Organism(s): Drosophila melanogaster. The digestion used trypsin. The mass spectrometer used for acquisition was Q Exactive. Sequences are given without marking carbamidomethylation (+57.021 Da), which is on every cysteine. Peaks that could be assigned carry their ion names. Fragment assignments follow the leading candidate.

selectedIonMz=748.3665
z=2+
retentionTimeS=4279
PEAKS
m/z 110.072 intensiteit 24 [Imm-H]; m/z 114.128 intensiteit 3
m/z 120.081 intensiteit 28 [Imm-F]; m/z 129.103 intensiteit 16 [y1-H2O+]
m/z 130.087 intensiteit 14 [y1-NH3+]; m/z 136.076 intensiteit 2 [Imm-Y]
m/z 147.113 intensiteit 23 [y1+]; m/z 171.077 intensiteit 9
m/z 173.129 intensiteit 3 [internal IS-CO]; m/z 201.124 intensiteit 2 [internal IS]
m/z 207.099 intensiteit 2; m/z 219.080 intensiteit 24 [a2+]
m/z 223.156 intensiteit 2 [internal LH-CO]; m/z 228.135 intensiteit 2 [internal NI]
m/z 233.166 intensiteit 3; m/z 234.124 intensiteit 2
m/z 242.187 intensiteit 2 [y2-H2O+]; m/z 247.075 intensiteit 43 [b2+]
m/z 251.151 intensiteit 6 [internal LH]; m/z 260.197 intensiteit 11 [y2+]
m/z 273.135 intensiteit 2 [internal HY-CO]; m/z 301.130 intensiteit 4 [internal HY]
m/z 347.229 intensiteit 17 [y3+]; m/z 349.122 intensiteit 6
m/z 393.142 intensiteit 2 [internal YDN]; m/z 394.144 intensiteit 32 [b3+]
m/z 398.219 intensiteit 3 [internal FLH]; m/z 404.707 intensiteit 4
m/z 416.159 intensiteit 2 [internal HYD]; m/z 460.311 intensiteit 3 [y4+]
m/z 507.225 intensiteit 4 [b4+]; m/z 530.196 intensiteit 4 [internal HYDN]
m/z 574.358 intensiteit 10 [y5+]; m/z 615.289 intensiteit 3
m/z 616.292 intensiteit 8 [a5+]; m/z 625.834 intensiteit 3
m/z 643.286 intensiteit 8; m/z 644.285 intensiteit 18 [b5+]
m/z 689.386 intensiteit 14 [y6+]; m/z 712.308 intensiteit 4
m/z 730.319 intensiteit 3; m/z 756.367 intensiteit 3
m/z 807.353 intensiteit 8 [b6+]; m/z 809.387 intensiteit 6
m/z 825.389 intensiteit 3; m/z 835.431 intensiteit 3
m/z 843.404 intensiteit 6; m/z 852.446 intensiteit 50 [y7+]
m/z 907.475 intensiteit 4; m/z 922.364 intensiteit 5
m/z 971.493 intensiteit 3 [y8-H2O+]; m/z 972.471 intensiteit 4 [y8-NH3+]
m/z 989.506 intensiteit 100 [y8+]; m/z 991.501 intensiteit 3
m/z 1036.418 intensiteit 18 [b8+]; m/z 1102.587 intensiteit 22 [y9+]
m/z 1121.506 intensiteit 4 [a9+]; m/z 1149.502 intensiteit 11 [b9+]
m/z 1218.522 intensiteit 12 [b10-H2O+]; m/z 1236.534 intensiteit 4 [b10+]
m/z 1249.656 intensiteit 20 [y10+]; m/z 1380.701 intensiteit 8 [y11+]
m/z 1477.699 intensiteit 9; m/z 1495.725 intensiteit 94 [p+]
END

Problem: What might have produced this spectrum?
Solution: DMFLHYDNISLK
Estimated confidence: secure